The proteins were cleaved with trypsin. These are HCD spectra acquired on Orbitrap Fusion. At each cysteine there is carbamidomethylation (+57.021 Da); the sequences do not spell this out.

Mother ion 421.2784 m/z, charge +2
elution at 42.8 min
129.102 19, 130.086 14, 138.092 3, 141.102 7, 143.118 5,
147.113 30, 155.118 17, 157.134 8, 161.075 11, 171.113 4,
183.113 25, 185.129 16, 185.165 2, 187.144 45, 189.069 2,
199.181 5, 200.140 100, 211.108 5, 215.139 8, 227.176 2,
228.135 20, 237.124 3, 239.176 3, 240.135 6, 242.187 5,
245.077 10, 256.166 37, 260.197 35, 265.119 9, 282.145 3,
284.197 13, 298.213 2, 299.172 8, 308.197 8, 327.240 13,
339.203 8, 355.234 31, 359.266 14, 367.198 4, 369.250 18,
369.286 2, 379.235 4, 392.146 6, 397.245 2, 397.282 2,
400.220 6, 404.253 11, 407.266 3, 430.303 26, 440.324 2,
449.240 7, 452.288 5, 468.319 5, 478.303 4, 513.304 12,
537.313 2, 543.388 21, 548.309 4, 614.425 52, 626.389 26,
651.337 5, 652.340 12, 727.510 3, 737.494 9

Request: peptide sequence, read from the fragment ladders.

Precursor m/z = 421.2784, charge = 2+, neutral mass = 840.542 Da.

y fragments, read from the C-terminus, starting with one water and one proton (19.018):
y1 147.113: +128.095 = K
y2 260.197: +113.084 = L/I
y3 359.266: +99.069 = V
y4 430.303: +71.037 = A
y5 543.388: +113.085 = L/I
y6 614.425: +71.037 = A
y7 727.510: +113.085 = L/I
Delta mass, final y ion to intact peptide (MH+): 114.04 = N

b ions in order from the N-terminus, measured from a proton (1.007):
b2 228.135: +227.128 = possibly A + R, or L/I + N, or Q + V
b3 299.172: +71.037 = A

We match the spectrum to NLAIAVIK, calculated mass 840.543 Da. The ladders do not distinguish L from I.

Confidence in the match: very high, 99%
Interpreted peaks:
- 147.11: y1
- 260.20: y2
- 359.27: y3
- 430.30: y4
- 543.39: y5
- 614.43: y6
- 727.51: y7
- 228.14: b2
- 299.17: b3
- 129.10: y1-H2O
- 130.09: y1-NH3
- 242.19: y2-H2O
- 211.11: b2-NH3
- 282.15: b3-NH3
- 200.14: a2
- 143.12: int(AV-CO)
- 157.13: int(LA-CO)
- 171.11: int(AV)
- 185.13: int(LA)
- 256.17: int(AIA)
- 284.20: int(IAV)
- 298.21: int(LAI)
- 355.23: int(AIAV)
- 369.25: int(LAIA)
- 397.28: int(IAVI)